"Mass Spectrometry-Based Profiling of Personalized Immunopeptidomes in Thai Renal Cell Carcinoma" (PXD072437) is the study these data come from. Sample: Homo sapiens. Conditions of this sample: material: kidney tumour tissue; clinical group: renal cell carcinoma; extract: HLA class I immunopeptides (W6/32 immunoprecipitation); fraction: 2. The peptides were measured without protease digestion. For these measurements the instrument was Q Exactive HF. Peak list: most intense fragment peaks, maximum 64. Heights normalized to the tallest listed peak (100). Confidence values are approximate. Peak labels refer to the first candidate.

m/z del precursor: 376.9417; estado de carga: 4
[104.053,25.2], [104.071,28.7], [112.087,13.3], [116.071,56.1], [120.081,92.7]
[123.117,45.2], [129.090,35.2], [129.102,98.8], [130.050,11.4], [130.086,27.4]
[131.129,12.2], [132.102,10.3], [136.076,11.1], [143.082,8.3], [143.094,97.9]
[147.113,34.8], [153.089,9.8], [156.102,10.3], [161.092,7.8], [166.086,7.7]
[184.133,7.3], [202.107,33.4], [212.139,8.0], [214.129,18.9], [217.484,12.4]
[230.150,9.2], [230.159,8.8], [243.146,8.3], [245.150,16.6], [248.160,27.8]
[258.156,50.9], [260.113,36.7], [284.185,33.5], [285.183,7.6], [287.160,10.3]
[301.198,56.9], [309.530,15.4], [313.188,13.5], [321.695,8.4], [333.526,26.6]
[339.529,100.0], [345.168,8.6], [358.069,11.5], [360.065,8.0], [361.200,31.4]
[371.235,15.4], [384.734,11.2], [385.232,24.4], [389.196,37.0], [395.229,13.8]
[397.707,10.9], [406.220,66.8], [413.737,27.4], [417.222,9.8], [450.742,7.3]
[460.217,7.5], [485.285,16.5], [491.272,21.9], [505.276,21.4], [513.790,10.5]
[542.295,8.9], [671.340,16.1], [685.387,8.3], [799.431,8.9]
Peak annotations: y1 +K 147.11, y2 +T 248.16, y3 +F 395.23, y4 +F 542.30, y5 +E 671.34, y6 +K 799.43, y7^2+ +T 450.74, b2 +RT 258.16, b3 +M 389.20, y1-18 129.10, y1-17 130.09, y2-18 230.15, y2-17^2+ 116.07, a2 230.16, a3 361.20, immonium M 104.05, immonium R-17 112.09, immonium F 120.08
Top hit: RTMESTKEFFTK (prob. 0.99)
Molecular formula: C66H105N17O21S
Calculated monoisotopic mass: 1503.7392 Da
Intensity explained: 36%
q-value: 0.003
Species: Homo sapiens
Measured neutral mass: 1503.738 Da
Order not shown by the fragments: R1-T2, E4-S5